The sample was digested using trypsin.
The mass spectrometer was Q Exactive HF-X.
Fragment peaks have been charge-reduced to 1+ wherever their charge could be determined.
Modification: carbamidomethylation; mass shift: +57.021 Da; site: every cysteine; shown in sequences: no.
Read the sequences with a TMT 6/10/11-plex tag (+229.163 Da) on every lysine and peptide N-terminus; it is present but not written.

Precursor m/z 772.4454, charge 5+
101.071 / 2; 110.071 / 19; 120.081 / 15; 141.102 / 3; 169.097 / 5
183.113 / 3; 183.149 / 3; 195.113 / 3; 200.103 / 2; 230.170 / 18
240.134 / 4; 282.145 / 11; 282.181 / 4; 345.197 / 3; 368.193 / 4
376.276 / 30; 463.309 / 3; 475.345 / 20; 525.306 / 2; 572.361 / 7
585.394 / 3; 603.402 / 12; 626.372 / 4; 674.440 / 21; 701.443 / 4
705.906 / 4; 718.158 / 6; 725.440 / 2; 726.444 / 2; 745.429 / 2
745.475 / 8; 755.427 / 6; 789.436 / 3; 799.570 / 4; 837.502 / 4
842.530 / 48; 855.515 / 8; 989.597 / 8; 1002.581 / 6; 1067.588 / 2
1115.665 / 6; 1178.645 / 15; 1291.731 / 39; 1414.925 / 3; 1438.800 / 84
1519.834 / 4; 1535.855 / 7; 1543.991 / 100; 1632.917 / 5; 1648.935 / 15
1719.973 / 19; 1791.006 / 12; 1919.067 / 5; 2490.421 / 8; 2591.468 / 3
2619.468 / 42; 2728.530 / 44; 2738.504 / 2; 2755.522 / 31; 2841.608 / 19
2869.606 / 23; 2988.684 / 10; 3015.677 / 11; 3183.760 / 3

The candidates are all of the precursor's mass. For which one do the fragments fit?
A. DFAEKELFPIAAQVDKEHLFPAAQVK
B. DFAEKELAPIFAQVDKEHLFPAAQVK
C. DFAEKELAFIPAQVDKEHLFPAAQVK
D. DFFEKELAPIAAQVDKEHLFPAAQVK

A, sequence DFAEKELFPIAAQVDKEHLFPAAQVK.

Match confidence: 0.99
Annotated peaks: 376.276: y1; 475.345: y2; 603.402: y3; 674.440: y4; 745.475: y5; 842.530: y6; 989.597: y7; 345.197: b1; 525.306: b5^2; 1178.645: b6; 1291.731: b7; 1438.800: b8; 1535.855: b9; 1648.935: b10; 1719.973: b11; 1791.006: b12; 1919.067: b13; 2490.421: b16; 2619.468: b17; 2869.606: b19; 585.394: y3-H2O; 2738.504: b18-H2O; 2591.468: a17; 2841.608: a19; 141.102: int. PA-CO; 169.097: int. PA; 200.103: int. AQ; 240.134: int. PAA; 282.181: int. PIA; 368.193: int. PAAQ; 572.361: int. VDK; 101.071: imm. Q; 110.071: imm. H; 120.081: imm. F; 230.170: tag ion